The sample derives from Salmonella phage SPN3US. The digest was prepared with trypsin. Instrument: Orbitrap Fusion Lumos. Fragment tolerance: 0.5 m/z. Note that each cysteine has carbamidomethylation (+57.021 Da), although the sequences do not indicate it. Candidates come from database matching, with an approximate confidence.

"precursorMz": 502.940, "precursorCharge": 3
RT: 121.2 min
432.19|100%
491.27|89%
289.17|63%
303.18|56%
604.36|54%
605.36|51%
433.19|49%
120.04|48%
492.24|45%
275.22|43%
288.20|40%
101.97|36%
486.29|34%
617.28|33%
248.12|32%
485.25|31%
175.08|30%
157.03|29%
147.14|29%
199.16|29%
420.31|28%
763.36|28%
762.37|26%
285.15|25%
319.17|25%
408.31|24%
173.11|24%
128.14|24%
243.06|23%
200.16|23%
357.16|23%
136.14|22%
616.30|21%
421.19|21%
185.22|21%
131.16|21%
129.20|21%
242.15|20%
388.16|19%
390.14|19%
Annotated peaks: 147.14 = y1 +K, 248.12 = y2 +T, 319.17 = y3 +A, 420.31 = y4 +T, 491.27 = y5 +A, 604.36 = y6 +L, 762.37 = y8 +SA, 303.18 = b2 +[Acetyl]-IF, 432.19 = b3 +E, 616.30 = b5 +AL, 285.15 = b2-H2O, 485.25 = b4-H2O, 128.14 = a1, 275.22 = a2, 120.04 = immonium F
Assignment: [Acetyl]-IFEALESALATATK
Conf.: medium
Other possibilities: none close
Measured neutral mass: 1505.798 Da